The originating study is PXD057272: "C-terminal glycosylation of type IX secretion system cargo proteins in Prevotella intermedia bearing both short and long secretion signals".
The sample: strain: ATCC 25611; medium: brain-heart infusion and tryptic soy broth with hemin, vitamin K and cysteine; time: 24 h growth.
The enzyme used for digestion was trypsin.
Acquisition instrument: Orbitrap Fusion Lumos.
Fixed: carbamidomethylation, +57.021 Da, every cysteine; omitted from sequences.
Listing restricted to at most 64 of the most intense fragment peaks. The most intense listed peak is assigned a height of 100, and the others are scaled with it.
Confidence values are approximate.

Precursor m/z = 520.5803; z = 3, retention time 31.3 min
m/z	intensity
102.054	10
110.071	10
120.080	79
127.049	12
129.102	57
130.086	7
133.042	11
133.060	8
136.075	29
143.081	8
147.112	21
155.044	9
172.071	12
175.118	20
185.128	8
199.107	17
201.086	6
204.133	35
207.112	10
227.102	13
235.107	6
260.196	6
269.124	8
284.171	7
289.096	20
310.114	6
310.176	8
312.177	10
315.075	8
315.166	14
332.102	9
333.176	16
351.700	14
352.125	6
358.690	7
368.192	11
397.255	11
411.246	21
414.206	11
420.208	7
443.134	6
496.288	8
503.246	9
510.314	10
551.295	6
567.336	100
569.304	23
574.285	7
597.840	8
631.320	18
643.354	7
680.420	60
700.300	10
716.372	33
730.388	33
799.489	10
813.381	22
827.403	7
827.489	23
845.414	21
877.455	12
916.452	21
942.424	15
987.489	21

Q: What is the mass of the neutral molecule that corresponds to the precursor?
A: By the relation M = (m/z − 1.00728) × 3, M is 1558.719 Da.

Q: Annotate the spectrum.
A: [(147.112, "y1"), (260.196, "y2"), (397.255, "y3"), (569.304, "y5"), (716.372, "y6"), (358.690, "y6++"), (845.414, "y7"), (916.452, "y8"), (987.489, "y9"), (172.071, "b2"), (332.102, "b3"), (129.102, "y1-H2O"), (130.086, "y1-NH3"), (551.295, "y5-H2O"), (827.403, "y7-H2O"), (414.206, "y7-H2O++"), (155.044, "b2-NH3"), (315.075, "b3-NH3"), (443.134, "b4-NH3"), (310.114, "internal GDH"), (102.054, "imm(E)"), (110.071, "imm(H)"), (120.080, "imm(F)"), (133.042, "imm(C(cam))")]

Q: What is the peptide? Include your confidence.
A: GNCQIAAEFGDHIK (confident)